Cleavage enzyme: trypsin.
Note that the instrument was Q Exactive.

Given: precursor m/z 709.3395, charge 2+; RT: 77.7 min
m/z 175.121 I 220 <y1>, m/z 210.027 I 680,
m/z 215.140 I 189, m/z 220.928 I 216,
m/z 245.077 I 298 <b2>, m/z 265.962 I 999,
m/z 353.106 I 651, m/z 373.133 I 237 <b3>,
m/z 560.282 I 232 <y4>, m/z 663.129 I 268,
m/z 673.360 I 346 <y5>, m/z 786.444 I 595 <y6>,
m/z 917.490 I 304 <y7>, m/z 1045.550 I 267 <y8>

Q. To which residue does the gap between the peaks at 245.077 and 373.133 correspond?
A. gap=128.056; residue=glutamine (Q); residue mass=128.059

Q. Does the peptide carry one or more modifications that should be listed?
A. No modification to report.

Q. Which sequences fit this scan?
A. DEQQMLLQQER, very strong

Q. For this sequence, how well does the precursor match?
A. The m/z calculates to 709.3406, so the error is -1.6 ppm.